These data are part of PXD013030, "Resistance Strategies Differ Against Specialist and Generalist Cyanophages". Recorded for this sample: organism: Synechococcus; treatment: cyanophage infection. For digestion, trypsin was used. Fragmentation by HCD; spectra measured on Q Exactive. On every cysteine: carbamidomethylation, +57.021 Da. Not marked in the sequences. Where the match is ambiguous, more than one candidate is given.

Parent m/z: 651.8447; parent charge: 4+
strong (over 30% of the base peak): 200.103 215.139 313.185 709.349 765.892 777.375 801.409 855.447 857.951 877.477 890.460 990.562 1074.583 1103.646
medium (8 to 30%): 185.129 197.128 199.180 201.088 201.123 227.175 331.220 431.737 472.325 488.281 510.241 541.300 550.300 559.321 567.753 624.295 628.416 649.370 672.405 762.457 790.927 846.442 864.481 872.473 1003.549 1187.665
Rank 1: YKELQDIIAILGLDELSEDDRR
Confidence in the match: 90%
Also possible: none
PTMs: none
Elemental formula: C113H186N30O40
Calculated monoisotopic mass: 2603.3443 Da
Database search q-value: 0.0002
Precursor neutral mass: 2603.350 Da
Residues whose order the peaks leave open: Y1-D6, L11-G12, E15-D20
Interpreted peaks:
  331.220 y2
  510.241 y8(2+)
  567.753 y9(2+)
  624.295 y10(2+)
  709.349 y12(2+)
  765.892 y13(2+)
  801.409 y14(2+)
  777.375 b6
  890.460 b7
  1003.549 b8
  1074.583 b9
  1187.665 b10
  185.129 int IA
  199.180 int II-CO
  201.123 int LS
  227.175 int II